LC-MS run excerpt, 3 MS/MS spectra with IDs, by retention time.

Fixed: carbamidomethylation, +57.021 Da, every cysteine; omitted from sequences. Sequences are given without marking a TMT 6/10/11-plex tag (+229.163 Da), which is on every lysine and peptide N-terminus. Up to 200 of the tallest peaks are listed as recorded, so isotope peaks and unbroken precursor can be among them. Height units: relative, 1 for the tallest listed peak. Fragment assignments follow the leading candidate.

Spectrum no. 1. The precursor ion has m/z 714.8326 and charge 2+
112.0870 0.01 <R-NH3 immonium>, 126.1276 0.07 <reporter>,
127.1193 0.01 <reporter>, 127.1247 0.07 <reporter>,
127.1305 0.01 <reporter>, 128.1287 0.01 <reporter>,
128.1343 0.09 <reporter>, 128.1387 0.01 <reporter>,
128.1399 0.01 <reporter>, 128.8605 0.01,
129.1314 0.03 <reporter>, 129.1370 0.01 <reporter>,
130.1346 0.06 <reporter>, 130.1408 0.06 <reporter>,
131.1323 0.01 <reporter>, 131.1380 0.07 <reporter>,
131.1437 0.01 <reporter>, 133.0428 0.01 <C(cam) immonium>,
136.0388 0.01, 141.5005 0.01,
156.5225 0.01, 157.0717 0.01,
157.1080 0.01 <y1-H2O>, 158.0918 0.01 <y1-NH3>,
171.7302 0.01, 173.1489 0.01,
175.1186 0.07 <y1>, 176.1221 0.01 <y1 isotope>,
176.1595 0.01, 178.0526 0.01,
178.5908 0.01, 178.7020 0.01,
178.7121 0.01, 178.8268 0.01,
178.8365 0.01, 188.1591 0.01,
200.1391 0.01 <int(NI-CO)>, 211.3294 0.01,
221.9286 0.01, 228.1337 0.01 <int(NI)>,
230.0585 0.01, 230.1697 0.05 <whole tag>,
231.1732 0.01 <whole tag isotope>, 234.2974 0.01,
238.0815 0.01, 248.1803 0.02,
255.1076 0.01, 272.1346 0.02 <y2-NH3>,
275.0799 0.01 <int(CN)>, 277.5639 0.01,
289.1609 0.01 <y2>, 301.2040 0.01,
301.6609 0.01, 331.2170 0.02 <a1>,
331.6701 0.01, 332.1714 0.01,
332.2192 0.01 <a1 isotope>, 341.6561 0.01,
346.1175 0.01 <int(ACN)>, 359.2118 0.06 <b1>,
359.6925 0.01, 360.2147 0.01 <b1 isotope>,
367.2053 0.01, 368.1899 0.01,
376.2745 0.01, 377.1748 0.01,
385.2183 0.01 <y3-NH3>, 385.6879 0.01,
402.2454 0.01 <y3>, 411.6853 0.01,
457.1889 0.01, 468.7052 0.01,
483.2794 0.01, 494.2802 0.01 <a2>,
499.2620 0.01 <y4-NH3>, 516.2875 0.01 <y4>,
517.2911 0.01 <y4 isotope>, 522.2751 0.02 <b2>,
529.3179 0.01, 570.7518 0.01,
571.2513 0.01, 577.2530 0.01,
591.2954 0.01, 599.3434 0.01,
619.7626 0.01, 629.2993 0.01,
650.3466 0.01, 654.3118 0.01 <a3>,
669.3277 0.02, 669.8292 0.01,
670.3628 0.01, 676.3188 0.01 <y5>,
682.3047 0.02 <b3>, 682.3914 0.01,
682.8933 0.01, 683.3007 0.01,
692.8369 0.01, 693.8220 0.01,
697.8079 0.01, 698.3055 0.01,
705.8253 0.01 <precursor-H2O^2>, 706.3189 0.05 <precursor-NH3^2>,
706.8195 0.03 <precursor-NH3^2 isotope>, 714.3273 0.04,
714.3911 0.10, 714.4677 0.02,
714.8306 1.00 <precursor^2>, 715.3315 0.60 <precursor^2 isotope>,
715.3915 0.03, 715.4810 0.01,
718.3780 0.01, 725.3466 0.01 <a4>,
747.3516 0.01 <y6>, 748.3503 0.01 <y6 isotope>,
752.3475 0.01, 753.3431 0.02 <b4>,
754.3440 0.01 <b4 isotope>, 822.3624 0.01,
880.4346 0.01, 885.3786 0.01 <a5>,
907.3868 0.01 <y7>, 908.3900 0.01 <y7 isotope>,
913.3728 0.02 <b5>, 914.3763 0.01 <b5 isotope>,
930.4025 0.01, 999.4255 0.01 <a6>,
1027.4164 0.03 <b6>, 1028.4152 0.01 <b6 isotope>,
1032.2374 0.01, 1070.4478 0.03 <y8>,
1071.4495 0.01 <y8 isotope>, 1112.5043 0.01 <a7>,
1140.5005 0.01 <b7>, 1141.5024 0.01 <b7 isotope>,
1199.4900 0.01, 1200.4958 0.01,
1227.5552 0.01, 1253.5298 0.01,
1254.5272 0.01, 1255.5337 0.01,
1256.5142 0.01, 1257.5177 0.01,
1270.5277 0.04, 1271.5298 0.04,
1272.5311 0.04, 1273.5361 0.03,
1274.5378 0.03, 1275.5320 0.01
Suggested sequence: EYCACNINR
ID confidence: 99%

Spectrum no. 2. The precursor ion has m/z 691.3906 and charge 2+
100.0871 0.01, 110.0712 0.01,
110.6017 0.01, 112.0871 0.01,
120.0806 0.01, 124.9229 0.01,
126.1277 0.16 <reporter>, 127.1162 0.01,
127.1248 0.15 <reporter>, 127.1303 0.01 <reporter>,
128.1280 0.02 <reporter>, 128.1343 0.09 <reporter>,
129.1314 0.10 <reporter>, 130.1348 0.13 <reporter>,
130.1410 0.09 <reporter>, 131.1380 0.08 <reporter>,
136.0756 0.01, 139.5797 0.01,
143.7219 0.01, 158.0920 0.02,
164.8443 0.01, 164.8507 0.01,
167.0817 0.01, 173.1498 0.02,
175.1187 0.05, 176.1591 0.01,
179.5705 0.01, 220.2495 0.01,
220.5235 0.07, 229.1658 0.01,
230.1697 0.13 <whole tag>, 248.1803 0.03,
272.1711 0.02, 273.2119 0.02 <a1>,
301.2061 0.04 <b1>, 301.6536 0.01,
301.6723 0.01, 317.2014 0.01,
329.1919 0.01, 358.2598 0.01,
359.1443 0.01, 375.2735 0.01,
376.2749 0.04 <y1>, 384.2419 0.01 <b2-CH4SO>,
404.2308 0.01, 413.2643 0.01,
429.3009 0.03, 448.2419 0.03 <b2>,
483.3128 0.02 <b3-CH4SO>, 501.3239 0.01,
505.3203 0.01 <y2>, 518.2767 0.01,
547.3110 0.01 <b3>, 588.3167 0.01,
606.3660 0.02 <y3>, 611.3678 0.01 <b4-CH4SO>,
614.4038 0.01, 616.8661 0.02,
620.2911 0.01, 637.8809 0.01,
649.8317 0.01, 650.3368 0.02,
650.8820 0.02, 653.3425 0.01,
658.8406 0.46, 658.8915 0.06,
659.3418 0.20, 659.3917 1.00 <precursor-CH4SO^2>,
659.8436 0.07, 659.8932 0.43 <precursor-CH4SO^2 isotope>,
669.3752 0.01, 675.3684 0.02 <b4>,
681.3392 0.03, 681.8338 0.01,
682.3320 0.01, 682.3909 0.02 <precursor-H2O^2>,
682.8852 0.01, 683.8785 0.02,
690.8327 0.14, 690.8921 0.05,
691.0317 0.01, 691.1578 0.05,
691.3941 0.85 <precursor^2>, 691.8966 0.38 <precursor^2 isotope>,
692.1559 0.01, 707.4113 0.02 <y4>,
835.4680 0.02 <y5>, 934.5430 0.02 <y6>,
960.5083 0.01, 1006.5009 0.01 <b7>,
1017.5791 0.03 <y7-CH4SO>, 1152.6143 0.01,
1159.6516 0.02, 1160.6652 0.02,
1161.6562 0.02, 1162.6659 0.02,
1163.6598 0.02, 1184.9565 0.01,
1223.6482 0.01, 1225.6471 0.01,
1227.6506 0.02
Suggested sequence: AM[+15.9949]VQTTEK
ID confidence: 90%

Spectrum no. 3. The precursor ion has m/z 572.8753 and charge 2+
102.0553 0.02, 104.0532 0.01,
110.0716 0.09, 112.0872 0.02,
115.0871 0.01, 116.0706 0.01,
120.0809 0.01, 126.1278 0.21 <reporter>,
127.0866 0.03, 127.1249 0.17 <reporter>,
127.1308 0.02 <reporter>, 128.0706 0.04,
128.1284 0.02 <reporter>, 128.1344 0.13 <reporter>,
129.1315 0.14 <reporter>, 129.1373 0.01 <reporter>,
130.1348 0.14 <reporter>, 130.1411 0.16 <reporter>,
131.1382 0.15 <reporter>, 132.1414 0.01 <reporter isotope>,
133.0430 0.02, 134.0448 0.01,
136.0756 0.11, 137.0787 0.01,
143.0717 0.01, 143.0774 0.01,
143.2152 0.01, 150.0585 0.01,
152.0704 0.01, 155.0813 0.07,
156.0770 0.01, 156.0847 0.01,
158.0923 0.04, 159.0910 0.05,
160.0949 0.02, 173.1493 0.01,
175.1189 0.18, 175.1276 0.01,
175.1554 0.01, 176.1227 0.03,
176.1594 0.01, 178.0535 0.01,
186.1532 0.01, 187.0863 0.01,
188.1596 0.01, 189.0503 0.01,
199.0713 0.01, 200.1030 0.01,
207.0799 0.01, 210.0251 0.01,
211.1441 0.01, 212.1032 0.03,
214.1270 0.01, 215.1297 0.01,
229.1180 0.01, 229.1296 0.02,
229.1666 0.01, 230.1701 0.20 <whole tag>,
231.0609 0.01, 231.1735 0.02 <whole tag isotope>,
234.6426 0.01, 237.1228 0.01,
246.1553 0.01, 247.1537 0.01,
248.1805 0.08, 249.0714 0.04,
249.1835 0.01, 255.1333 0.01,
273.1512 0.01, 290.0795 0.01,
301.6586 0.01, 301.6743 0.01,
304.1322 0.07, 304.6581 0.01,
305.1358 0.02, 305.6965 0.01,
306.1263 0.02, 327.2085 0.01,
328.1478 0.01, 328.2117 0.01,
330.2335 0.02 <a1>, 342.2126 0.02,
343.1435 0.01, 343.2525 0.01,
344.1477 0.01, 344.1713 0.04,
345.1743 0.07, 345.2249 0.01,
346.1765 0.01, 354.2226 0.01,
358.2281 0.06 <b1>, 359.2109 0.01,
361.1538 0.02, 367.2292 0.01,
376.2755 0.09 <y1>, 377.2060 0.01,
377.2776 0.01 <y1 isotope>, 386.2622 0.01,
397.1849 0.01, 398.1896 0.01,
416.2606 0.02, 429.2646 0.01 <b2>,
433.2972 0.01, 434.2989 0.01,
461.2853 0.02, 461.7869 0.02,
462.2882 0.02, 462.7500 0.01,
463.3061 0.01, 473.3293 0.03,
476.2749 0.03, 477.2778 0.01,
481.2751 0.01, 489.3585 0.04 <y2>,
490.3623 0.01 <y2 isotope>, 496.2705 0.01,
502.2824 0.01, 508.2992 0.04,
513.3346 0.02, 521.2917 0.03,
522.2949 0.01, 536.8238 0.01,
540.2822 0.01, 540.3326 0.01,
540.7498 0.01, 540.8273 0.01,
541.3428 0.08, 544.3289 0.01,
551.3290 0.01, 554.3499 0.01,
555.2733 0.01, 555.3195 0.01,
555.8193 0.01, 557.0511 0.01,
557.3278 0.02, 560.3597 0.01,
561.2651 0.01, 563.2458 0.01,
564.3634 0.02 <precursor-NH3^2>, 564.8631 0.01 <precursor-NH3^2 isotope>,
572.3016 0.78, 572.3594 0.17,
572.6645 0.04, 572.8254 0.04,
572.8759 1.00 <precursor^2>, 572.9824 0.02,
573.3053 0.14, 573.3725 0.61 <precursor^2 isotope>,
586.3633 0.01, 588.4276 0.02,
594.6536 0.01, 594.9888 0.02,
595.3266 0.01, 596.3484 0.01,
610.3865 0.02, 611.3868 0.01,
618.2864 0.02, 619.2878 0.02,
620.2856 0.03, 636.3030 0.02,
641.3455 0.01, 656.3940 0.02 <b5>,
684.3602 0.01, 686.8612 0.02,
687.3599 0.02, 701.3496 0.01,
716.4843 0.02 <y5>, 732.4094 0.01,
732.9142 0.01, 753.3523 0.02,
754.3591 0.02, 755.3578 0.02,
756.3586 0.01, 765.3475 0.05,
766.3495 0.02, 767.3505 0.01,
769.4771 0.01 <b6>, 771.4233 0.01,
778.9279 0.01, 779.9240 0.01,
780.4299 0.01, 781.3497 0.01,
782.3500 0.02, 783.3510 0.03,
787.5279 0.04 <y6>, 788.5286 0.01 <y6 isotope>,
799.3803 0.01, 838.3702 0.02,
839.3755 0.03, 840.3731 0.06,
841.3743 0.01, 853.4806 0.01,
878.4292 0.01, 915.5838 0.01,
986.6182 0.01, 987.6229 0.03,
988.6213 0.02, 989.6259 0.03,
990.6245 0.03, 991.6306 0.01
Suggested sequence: QAVAGLK
ID confidence: 85%

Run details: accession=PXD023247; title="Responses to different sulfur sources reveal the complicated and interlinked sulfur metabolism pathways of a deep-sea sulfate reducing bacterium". Source organism: Oceanidesulfovibrio marinus. The sample: run type: fraction series; strain: CS1; material: cells. The digesting enzyme was trypsin. Acquired on Q Exactive Plus with HCD.